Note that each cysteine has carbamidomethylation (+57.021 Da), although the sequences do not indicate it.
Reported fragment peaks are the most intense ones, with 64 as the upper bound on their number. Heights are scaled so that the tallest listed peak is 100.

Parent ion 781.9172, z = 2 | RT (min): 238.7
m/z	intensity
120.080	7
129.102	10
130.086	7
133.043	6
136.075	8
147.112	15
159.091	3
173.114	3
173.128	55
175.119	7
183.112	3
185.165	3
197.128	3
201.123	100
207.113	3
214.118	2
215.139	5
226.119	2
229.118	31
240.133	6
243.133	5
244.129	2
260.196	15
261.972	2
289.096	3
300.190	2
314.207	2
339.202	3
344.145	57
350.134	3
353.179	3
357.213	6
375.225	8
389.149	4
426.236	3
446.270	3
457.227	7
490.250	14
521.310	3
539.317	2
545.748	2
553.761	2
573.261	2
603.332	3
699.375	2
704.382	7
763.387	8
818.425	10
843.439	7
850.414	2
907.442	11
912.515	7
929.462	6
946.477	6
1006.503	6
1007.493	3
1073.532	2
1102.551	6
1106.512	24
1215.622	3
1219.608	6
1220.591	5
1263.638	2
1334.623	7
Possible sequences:
1. SIVGSLVGSPIM[Oxidation]MQK - 0.65
2. SIVGSLVGSPIMM[Oxidation]QK - 0.30
Precursor neutral mass: 1561.820 Da
Marked peaks under the best match:
ion	m/z
y1-H2O+	129.102
y1-NH3+	130.086
y1+	147.112
a2+	173.128
b2-H2O+	183.112
b2+	201.123
internal-VGS-H2O	226.119
internal-VGS	244.129
b3+	300.190
b4-H2O+	339.202
b4+	357.213
b5-H2O+	426.236
b6-H2O+	539.317
y6+	763.387
y8-CH4SO+	843.439
y7+	850.414
y8+	907.442
y9+	1006.503
y10-NH3+	1102.551
y12+	1263.638

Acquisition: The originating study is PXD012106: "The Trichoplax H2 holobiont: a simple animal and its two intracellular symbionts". The sample was sourced from Trichoplax sp. H2. Sample details: material: whole animals. Digestion: trypsin. Measured on Q Exactive (HCD).